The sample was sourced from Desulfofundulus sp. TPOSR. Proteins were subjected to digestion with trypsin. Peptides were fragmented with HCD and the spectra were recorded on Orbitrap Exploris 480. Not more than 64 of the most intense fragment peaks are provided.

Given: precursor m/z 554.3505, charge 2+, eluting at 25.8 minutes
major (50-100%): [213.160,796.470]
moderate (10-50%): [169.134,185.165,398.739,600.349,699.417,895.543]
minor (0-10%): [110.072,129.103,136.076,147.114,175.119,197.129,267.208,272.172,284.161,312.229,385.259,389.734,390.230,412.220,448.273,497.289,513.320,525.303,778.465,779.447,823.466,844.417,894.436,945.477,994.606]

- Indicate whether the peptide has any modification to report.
  No modifications to list.

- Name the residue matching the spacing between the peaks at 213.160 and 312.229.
  The gap is 99.069, which matches valine (V), residue mass 99.068.

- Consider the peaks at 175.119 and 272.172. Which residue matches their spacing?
  A difference of 97.053 is observed; it matches proline (P), residue mass 97.053.

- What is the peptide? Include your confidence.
  IVVPVSQIPR
Certainty: very strong, 99%

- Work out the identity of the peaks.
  {"169.134": "int(VP-CO)", "175.119": "y1", "185.165": "a2", "197.129": "int(VP)", "213.160": "b2", "272.172": "y2", "284.161": "int(PVS)", "312.229": "b3", "385.259": "y3", "389.734": "y7-H2O++", "398.739": "y7++", "412.220": "int(PVSQ)", "448.273": "y8++", "513.320": "y4", "525.303": "int(PVSQI)", "600.349": "y5", "699.417": "y6", "778.465": "y7-H2O", "779.447": "y7-NH3", "796.470": "y7", "895.543": "y8", "994.606": "y9"}

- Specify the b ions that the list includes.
  b2 and b3.

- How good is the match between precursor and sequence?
  Theory gives m/z 554.3479; the error is then +4.8 ppm.

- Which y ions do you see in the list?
  y1, y2, y3, y4, y5, y6, y7, y8 and y9.